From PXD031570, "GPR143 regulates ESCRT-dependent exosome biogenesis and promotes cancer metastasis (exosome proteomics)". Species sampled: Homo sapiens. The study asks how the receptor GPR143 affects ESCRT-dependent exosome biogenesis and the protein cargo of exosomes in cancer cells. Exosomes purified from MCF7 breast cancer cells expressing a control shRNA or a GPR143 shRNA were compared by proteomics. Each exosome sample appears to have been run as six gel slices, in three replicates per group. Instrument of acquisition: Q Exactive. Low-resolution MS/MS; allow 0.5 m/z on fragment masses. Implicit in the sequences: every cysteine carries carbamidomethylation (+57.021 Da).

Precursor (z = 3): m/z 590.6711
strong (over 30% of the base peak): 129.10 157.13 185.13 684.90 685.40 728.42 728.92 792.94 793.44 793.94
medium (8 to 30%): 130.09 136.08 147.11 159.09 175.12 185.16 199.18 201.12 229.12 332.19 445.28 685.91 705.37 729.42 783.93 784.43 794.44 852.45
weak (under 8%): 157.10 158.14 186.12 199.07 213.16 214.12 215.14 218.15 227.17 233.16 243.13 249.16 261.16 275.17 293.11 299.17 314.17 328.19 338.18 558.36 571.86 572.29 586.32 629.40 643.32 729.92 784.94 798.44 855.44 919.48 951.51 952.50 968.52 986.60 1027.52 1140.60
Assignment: ALESPERPFLAILGGAK at M+1
ID confidence: probable
Not ruled out: KWSDLIY[+79.9663]KLLLGLK - outside chance
Modifications: none
Formula: C81H133N21O23
Theoretical neutral mass: 1767.9883 Da
Cleavages seen: 13 of 16
Identified fragments for the first candidate: 129.10 (y1-H2O) | 147.11 (y1) | 157.13 (a2) | 185.13 (b2) | 201.12 (y2-NH3 or b4++) | 218.15 (y2) | 275.17 (y3) | 332.19 (y4) | 445.28 (y5) | 558.36 (y6) | 571.86 (y11++) | 629.40 (y7) | 684.90 (y13++) | 728.42 (y14++) | 783.93 (y15-H2O++) | 792.94 (y15++) | 852.45 (a8) | 986.60 (y10) | 1027.52 (b9) | 1140.60 (b10)